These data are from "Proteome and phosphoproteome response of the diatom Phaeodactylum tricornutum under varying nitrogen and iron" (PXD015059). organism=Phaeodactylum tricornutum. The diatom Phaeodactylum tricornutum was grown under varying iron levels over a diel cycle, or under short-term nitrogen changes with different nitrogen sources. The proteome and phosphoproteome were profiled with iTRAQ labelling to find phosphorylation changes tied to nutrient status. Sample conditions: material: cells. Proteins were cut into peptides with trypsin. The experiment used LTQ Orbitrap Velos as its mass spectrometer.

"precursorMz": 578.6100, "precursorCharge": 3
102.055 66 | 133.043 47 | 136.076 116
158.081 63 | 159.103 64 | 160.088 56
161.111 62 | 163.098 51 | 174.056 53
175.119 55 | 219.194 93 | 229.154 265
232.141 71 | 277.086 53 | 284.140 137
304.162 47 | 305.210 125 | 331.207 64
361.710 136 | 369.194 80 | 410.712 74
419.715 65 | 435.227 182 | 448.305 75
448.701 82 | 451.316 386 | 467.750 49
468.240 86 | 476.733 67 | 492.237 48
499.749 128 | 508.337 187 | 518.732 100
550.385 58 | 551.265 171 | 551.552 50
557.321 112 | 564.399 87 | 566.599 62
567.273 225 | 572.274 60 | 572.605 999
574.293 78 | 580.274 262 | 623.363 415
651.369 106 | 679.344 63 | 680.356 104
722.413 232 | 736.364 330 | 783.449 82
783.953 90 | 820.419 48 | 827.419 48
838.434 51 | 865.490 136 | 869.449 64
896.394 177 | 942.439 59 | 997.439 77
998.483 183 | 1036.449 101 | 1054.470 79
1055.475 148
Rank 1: [iTRAQ8plex]-DM[Oxidation]LGTC[Carbamidomethyl]GVFEER, 99%
Mods: an iTRAQ 8-plex tag on the N-terminus, oxidation on M2 and carbamidomethylation on C6; Molecular formula: C65[13C]7H116N19[15N]O25S2; Calculated monoisotopic mass: 1732.8067 Da; Precursor mass error: +0.8 ppm; Backbone bonds with an ion: 9 of 11; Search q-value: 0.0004; Protein's organism: Phaeodactylum tricornutum; Precursor neutral mass: 1732.808 Da; Order taken from the database: D1-M2, F9-E10
Labelled peaks:
Imm-E 102.055
Imm-C(cam) 133.043
y1 175.119
y2 304.162
y7++ 448.701
y9-H2O++ 518.732
b2 567.273
p-H2O+++ 572.605
y4 580.274
y5 679.344
b3 680.356
y6 736.364
b5-H2O 820.419
b5 838.434
y7 896.394
y8 997.439
y9-H2O 1036.449
y9 1054.470
b7 1055.475